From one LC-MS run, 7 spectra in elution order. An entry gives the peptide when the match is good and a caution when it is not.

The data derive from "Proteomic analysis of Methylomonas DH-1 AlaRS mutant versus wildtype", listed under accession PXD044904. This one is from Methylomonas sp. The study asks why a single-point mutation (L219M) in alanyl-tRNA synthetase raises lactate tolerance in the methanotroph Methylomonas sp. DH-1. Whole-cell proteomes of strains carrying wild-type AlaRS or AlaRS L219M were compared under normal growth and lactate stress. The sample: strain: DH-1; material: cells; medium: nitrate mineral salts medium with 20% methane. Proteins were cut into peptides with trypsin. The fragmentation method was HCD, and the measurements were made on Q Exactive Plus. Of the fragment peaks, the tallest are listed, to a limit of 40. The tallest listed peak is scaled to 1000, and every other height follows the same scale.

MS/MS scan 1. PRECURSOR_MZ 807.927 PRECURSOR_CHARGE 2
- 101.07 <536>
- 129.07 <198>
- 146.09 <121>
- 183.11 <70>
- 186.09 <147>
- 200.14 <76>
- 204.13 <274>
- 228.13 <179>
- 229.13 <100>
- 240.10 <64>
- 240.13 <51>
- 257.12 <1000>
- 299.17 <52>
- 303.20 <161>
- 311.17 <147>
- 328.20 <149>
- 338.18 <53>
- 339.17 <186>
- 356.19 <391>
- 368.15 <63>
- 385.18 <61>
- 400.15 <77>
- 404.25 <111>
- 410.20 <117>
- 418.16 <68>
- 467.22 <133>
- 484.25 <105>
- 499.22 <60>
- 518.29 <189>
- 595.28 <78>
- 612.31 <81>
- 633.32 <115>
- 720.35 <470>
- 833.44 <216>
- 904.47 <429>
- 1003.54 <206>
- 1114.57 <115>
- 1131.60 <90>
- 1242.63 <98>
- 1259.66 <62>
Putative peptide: no confident match

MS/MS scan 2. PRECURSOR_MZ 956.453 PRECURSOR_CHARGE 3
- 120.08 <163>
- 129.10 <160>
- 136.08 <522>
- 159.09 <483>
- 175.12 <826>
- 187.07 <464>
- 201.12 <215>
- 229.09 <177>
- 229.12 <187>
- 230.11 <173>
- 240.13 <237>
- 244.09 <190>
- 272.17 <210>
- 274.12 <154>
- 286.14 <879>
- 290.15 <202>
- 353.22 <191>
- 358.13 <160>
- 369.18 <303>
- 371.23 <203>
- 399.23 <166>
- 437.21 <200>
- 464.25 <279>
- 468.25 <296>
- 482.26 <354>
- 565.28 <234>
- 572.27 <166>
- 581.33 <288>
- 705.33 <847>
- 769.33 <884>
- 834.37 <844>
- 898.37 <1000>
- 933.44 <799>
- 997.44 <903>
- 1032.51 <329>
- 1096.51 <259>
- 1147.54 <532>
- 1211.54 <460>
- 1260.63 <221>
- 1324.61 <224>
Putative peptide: EGVITVEEGTGLNNELDVVEGM[Oxidation]QFDR with an M+1 precursor (0.90) / EGVITVEEGTGLENDLDVVEGM[Oxidation]QFDR (0.05)
Different peptides fit this precursor.
Bond coverage: 13 of 25; Protein match: Chaperonin GroEL (groEL, A0A177PH18); Residues: 172-197
Peak labels (best match): y1 +R (175.12); y2 +D (290.15); y3 +F (437.21); y4 +Q (565.28); y6 +GM[Oxidation] (769.33); y7 +E (898.37); y8 +V (997.44); y9 +V (1096.51); y10 +D (1211.54); y11 +L (1324.61); b2 +EG (187.07); b3 +V (286.14); b4 +I (399.23); y6-CH4SO (705.33); y7-CH4SO (834.37); y8-CH4SO (933.44); y9-CH4SO (1032.51); y10-CH4SO (1147.54); y11-CH4SO (1260.63); b5-H2O (482.26); b6-H2O (581.33); a4 (371.23); internal-TV (201.12); internal-NN (229.09); internal-VE (229.12); internal-NE (244.09); immonium F (120.08)

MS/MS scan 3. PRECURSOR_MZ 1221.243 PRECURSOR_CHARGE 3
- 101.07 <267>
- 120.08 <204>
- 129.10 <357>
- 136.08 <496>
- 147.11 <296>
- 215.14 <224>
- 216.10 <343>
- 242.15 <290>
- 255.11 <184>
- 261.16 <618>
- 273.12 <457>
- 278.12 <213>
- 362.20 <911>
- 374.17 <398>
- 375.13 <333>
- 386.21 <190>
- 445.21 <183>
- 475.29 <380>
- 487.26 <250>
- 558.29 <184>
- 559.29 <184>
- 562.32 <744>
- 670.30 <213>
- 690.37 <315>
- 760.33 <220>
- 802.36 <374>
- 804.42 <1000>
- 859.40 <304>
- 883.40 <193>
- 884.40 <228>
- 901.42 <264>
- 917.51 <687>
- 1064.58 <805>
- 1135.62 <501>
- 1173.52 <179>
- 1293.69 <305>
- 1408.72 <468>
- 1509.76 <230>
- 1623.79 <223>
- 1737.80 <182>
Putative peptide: ITSNAAEDVGSQLQMDVYNNTDASAFLNQSLTNK with an M+2 precursor (0.95)
Bond coverage: 20 of 33; Protein match: PEP-CTERM protein-sorting domain-containing protein (A1356_19985, A0AA91D954); Residues: 19-52
Peak labels: y1 +K (147.11); y2 +N (261.16); y3 +T (362.20); y4 +L (475.29); y5 +S (562.32); y6 +Q (690.37); y7 +N (804.42); y8 +L (917.51); y9 +F (1064.58); y10 +A (1135.62); y12 +AS (1293.69); y13 +D (1408.72); y14 +T (1509.76); y15 +N (1623.79); b2 +IT (215.14); b5 +SNA (487.26); b6 +A (558.29); b8 +ED (802.36); b9 +V (901.42); b12 +GSQ (1173.52); y1-H2O (129.10); b7-NH3 (670.30); b9-H2O (883.40); b9-NH3 (884.40); internal-SQ (216.10); internal-QL (242.15); internal-SNA-H2O (255.11); internal-SNA (273.12); internal-YN (278.12); internal-TSNA (374.17); internal-QMD (375.13); internal-GSQL (386.21); immonium Q (101.07); immonium F (120.08); immonium Y (136.08); b6 isotope (559.29)

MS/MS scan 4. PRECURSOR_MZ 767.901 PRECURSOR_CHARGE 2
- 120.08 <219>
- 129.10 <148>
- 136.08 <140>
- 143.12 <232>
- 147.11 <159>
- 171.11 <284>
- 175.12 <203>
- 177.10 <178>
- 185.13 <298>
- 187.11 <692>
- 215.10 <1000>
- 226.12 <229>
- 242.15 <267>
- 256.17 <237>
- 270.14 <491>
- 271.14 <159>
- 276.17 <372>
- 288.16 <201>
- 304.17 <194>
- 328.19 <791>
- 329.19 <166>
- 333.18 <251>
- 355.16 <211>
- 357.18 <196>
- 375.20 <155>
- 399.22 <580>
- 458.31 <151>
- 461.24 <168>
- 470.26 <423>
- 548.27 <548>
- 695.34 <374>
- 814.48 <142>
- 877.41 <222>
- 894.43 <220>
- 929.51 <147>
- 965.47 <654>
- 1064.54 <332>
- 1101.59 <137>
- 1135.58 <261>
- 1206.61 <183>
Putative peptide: DVLAAVAQAFSQGEK with an M+1 precursor (0.99)
Bond coverage: 11 of 14
Peak labels: y1 +K (147.11); y3 +GE (333.18); y4 +Q (461.24); y5 +S (548.27); y6 +F (695.34); y8 +QA (894.43); y9 +A (965.47); y10 +V (1064.54); y11 +A (1135.58); y12 +A (1206.61); b2 +DV (215.10); b3 +L (328.19); b4 +A (399.22); b5 +A (470.26); y1-H2O (129.10); y8-NH3 (877.41); a2 (187.11); internal-AV-CO (143.12); internal-AV (171.11); internal-LA (185.13); internal-AAV (242.15); internal-LAA (256.17); internal-AQA (271.14); immonium F (120.08)

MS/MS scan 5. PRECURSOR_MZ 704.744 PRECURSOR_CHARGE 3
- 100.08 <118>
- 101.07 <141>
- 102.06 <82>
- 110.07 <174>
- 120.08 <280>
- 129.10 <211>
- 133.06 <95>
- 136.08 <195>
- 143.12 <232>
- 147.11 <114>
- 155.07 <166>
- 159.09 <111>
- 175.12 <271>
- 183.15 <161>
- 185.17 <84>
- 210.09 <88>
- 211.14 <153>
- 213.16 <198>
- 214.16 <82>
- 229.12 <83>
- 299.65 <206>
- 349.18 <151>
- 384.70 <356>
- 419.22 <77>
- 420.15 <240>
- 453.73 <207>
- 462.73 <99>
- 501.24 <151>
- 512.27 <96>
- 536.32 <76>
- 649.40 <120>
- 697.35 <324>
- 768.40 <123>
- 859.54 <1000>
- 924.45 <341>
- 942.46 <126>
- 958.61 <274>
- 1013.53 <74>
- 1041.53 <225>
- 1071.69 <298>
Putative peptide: [Carbamidomethyl]-RGETPVASSVIVPIIFTLR (0.70)
Peak labels: y1 +R (175.12); y4 +FTL (536.32); y5 +I (649.40); y7 +PI (859.54); y8 +V (958.61); y9 +I (1071.69); b4 (501.24); b5^2 +P (299.65); b6^2 +V (349.18); b7 +A (768.40); b7^2 (384.70); b9 +SS (942.46); b10 +V (1041.53); b8-H2O^2 (419.22); b9-H2O (924.45); b9-H2O^2 (462.73); b10-H2O^2 (512.27); a10 (1013.53); internal-PI-CO (183.15); internal-VI-CO (185.17); internal-PI (211.14); internal-VI (213.16); immonium E (102.06); immonium F (120.08)

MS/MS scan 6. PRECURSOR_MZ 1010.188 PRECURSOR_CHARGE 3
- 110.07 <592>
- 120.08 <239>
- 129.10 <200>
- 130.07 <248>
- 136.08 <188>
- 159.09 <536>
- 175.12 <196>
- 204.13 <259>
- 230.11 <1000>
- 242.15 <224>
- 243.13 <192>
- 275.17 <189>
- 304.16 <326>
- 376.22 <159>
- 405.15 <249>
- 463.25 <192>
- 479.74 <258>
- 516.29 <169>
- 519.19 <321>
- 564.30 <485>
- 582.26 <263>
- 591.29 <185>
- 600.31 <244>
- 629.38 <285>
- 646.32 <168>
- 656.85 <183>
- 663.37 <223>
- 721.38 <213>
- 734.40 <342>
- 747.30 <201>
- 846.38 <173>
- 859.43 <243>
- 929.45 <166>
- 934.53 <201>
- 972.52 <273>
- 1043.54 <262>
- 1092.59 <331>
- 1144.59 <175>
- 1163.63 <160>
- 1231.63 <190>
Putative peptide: QHPEVPAQALQLEILESTALDDLGAVNR with an M+1 precursor (0.85)
Bond coverage: 13 of 27; Protein match: Diguanylate cyclase (A1356_19565, A0A291IEZ8); Residues: 1109-1136
Peak labels: y1 +R (175.12); y5 (516.29); y6 +L (629.38); y8 +DD (859.43); y9 +L (972.52); y10 +A (1043.54); y11 +T (1144.59); y12 +S (1231.63); b5 (591.29); b9^2 (479.74); b11^2 +LQ (600.31); b12^2 +L (656.85); b13^2 +E (721.38); internal-LGA (242.15); immonium H (110.07)

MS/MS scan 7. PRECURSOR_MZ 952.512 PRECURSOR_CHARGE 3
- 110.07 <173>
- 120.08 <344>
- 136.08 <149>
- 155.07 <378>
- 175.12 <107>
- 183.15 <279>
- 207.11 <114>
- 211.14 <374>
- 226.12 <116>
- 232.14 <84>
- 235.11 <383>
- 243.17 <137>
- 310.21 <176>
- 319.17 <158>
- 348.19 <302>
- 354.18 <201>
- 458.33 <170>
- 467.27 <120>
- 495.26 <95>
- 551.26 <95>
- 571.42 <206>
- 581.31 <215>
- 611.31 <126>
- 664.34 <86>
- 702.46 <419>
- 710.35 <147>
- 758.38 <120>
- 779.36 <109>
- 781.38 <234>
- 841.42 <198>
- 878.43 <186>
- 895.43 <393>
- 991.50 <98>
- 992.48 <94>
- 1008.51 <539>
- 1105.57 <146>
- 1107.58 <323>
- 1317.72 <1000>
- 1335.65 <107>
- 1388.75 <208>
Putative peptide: YAIFPQQSGLFTIAPLVLNAEYVSGR with an M+1 precursor (0.99)
Bond coverage: 16 of 25
Peak labels: y1 +R (175.12); y2 +G (232.14); y3 +S (319.17); y5 +YV (581.31); y6 +E (710.35); y7 +A (781.38); y8 +N (895.43); y9 +L (1008.51); y10 +V (1107.58); y12 +PL (1317.72); y13 +A (1388.75); b2 +YA (235.11); b3 +I (348.19); b4 +F (495.26); b9 (992.48); b10 +L (1105.57); a2 (207.11); a4 (467.27); internal-PL-CO (183.15); internal-PL (211.14); internal-PQ (226.12); internal-PLV (310.21); internal-PQQ (354.18); internal-PQQSGL (611.31); immonium F (120.08); immonium Y (136.08)